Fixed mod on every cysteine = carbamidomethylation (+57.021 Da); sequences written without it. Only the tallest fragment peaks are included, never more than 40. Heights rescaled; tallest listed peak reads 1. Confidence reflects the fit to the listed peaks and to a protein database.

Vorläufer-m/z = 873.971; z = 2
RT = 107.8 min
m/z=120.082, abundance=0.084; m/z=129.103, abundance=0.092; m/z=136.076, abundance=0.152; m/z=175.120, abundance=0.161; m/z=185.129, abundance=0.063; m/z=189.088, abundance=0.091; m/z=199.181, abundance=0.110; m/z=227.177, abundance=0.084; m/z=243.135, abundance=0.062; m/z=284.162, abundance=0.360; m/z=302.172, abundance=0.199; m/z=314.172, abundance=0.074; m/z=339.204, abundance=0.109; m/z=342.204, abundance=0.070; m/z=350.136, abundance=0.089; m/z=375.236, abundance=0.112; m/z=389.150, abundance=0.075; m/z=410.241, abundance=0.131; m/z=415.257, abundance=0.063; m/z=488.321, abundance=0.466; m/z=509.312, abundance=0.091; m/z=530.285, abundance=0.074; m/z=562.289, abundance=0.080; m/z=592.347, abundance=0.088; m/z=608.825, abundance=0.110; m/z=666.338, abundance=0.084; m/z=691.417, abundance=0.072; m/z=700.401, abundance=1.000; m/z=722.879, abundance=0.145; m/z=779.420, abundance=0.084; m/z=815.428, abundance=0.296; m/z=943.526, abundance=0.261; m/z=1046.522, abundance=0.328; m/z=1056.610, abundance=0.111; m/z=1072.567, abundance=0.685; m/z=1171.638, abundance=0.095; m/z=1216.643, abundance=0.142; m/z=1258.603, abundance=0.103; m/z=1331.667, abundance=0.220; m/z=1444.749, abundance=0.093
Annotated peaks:
m/z 175.12: y1 +R
m/z 375.24: y3 +SI
m/z 488.32: y4 +I
m/z 700.40: y6 +PD
m/z 815.43: y7 +D
m/z 943.53: y8 +K
m/z 1056.61: y9 +L
m/z 1216.64: y10 +C
m/z 608.83: y10^2
m/z 1331.67: y11 +D
m/z 666.34: y11^2
m/z 1444.75: y12 +L
m/z 722.88: y12^2
m/z 779.42: y13^2 +I
m/z 189.09: b2 +ST
m/z 302.17: b3 +I
m/z 415.26: b4 +L
m/z 530.29: b5 +D
m/z 1046.52: b9
m/z 1258.60: b11 +PD
m/z 284.16: b3-18
m/z 199.18: internal IL-28
m/z 227.18: internal IL
m/z 342.20: internal ILD
m/z 389.15: internal LDC
Candidates, best first:
1. STILDCLKDPDISIR at M+1 90%
Theoretical neutral mass: 1744.9029 Da | Explained intensity: 71% | Precursor neutral mass: 1745.927 Da (M+1 peak) | Order not shown by the fragments: S1-T2, P10-D11, S13-I14

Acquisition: Sample origin: Nematostella vectensis. Conditions of this sample: material: whole polyps (3 females pooled); strain: North Carolina population; treatment: control (20 °C, normal conditions). Proteins were cut into peptides with trypsin. How were the spectra acquired? On Q Exactive, using HCD.